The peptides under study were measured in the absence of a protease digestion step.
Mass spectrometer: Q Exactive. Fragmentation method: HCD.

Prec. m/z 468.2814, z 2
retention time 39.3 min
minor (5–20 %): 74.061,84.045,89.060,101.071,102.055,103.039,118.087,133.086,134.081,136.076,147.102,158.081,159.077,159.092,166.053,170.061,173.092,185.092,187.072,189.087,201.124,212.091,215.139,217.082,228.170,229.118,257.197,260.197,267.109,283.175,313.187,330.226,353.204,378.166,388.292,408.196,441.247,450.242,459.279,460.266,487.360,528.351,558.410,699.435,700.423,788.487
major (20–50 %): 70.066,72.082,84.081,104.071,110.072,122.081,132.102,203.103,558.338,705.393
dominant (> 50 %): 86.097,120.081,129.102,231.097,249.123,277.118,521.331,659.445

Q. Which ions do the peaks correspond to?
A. 132.10 is y1+, 260.20 is y2+, 388.29 is y3+, 487.36 is y4+, 659.45 is y6+, 330.23 is y6++, 788.49 is y7+, 277.12 is b2+, 378.17 is b3+, 249.12 is a2+, 459.28 is p-H2O++, 72.08 is V immonium, 74.06 is T immonium, 84.05 is E-H2O immonium, 84.08 is K-NH3 immonium, 86.10 is L/I immonium, 102.06 is E immonium, 120.08 is F immonium

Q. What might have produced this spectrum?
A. FETAVKKL
Match confidence: 0.99

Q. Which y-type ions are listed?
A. y1, y2, y3, y4, y6 and y7.